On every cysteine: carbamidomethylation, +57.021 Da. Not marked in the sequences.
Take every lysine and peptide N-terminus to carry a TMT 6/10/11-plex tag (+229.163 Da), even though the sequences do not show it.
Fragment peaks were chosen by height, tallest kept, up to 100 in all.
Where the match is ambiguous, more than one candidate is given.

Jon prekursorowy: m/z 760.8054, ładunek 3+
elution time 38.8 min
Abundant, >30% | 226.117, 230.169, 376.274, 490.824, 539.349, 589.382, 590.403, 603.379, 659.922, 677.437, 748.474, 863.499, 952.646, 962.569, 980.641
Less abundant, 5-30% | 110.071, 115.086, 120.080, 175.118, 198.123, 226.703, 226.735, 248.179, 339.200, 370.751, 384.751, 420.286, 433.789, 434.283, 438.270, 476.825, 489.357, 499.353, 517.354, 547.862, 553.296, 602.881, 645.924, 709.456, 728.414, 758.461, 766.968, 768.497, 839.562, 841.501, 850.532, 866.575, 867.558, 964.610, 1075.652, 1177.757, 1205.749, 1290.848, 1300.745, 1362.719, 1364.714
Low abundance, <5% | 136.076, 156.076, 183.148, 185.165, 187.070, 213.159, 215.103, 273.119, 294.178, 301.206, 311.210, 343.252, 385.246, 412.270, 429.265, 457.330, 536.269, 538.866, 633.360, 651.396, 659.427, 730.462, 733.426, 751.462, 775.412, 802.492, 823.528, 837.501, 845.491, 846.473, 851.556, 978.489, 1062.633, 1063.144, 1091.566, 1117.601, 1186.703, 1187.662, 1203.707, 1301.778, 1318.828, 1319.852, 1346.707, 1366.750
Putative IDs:
1. LRPATVLPQLVDASTLK (prob. 0.99)
Monoisotopic mass: 2279.3982 Da
Precursor error: -1.7 ppm
Explained intensity: 74%
Observed mass: 2279.394 Da
Termini: one end was not made by the enzyme
Order not shown by the fragments: P3-T5
Peak identities:
603.379: b9++
863.499: y6
980.641: b7
490.824: b7++
376.274: y1
226.117: int PQ
677.437: y4
952.646: a7
748.474: y5
230.169: cleaved tag
659.922: b10++
962.569: y7
590.403: y3
539.349: b8++
489.357: y2
766.968: b12++
867.558: b6
339.200: int LPQ
1205.749: b9
434.283: b6++
839.562: a6
1075.652: y8
1177.757: a9
198.123: int PQ-CO
709.456: b11++
1290.848: a10
850.532: b6-NH3
499.353: b2
384.751: b5++
758.461: b12-NH3++
553.296: int PQLVD
768.497: b5
438.270: int VLPQ
659.427: y4-H2O
215.103: int VD
846.473: y6-NH3
802.492: b13++
1318.828: b10
751.462: b5-NH3
1203.707: y9
845.491: y6-H2O
185.165: int VL-CO
343.252: b1
1319.852: b10 iso1
730.462: y5-H2O
385.246: int ATVL
213.159: int VL
187.070: int DA

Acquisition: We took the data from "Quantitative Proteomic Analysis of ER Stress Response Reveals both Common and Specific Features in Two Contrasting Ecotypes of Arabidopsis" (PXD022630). The biological material was derived from Arabidopsis thaliana. Recorded for this sample: material: whole seedlings. Enzyme used for proteolysis: trypsin. The fragmentation method was HCD, and the measurements were made on Q Exactive.